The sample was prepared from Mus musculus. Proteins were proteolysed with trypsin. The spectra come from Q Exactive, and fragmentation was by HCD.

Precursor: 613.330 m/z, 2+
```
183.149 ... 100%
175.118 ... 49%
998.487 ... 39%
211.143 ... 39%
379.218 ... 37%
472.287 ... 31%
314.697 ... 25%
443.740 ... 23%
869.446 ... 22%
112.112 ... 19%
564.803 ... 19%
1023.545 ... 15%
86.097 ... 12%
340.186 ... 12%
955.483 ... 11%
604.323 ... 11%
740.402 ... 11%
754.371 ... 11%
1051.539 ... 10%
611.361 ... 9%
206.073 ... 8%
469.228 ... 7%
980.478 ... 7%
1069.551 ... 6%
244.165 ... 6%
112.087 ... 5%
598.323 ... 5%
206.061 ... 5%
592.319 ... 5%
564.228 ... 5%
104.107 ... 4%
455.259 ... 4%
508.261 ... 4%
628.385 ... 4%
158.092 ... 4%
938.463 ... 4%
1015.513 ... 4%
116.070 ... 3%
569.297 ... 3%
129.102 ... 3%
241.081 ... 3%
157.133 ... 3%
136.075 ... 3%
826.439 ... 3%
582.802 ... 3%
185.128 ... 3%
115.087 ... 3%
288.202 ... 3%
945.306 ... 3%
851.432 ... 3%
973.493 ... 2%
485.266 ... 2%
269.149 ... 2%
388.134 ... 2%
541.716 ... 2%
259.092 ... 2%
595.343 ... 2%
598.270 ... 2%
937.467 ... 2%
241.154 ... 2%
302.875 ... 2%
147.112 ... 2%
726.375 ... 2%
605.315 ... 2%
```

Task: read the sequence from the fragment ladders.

With m/z 613.330 and charge 2+, the precursor has a neutral mass of 1224.645 Da.

In the y series, reading runs from the C-terminus and begins at water plus a proton (19.018):
y1 175.118: +156.100 = R
y2 288.202: +113.084 = L/I
y4 472.287: +184.085 = a gap that may be P + S (this step gives no order)
y5 628.385: +156.098 = R
y(n) 1015.513: +387.128 = an unread stretch
Step from the last y ion to MH+: 210.14 = a gap that may be L/I + P (this step gives no order)

b ladder, starting at 1.007 for a proton, read from the N-terminus:
b2 211.143: +210.136 = a gap that may be L/I + P (this step gives no order)
b3 340.186: +129.043 = E
b4 469.228: +129.042 = E
b5 598.270: +129.042 = E
b6 754.371: +156.101 = R
b8 938.463: +184.092 = a gap that may be P + S (this step gives no order)
b9 1051.539: +113.076 = L/I
(MH+ - H2O) less the final b ion: 156.10 = R

Sequence with mass gaps: <210.136>EEER<184.092>LR. L is written for L/I.

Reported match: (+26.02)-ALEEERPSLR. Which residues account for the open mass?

210.136 Da is (+26.02)-AL, whose residues add up to 210.137.
184.092 Da is PS, whose residues add up to 184.085.
The whole peptide comes to 1224.646 Da, against 1224.645 measured.

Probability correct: 85%
Peak assignments:
m/z 86.097: imm(L/I)
m/z 112.087: imm(R-NH3)
m/z 158.092: y1-NH3
m/z 175.118: y1
m/z 183.149: a2
m/z 211.143: b2
m/z 241.081: int. EE-H2O
m/z 259.092: int. EE
m/z 288.202: y2
m/z 314.697: y5^2+
m/z 340.186: b3
m/z 379.218: y6^2+
m/z 388.134: int. EEE
m/z 443.740: y7^2+
m/z 455.259: y4-NH3
m/z 469.228: b4
m/z 472.287: y4
m/z 508.261: y8^2+
m/z 564.803: y9^2+
m/z 598.270: b5
m/z 604.323: parent-H2O^2+
m/z 611.361: y5-NH3
m/z 628.385: y5
m/z 726.375: a6
m/z 740.402: y6-NH3
m/z 754.371: b6
m/z 869.446: y7-NH3
m/z 938.463: b8
m/z 998.487: y8-NH3
m/z 1015.513: y8
m/z 1023.545: a9
m/z 1051.539: b9